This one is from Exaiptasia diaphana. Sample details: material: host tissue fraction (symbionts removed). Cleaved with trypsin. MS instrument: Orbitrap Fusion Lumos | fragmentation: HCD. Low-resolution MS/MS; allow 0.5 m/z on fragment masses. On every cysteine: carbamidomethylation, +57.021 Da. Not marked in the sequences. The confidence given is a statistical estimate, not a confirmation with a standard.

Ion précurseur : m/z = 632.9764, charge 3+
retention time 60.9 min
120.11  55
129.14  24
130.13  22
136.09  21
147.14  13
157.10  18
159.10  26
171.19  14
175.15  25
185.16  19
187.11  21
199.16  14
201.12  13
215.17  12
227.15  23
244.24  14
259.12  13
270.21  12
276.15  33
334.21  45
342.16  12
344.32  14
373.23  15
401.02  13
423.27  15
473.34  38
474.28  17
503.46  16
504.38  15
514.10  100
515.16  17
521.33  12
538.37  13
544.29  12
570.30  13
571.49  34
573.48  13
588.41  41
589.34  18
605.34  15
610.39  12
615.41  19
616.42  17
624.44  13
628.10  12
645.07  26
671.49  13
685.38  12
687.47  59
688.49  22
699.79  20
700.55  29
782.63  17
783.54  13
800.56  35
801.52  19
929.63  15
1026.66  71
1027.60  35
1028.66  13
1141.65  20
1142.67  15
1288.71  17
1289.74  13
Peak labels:
y1 +R: 175.15
y4 +GLK: 473.34
y5 +D: 588.41
y6 +V: 687.47
y6(2+): 344.32
y7 +I: 800.56
y7(2+): 401.02
y8 +E: 929.63
y9 +P: 1026.66
y9(2+): 514.10
y10 +D: 1141.65
y10(2+): 571.49
y11 +F: 1288.71
y11(2+): 645.07
y13(2+) +FQ: 782.63
b2 +DA: 187.11
b3 +M(ox): 334.21
a2: 159.10
Imm-F: 120.11
y5 iso1: 589.34
y6 iso1: 688.49
y7 iso1: 801.52
y9 iso1: 1027.60
y10 iso1: 1142.67
y11 iso1: 1289.74
First choice: DAM(ox)FQFDPEIVDGLKR 0.99
Modified residues: oxidation on M3
Calculated mass: 1895.9087 Da
Error: -0.7 ppm
Bond coverage: 11 of 15
Measured neutral mass: 1895.907 Da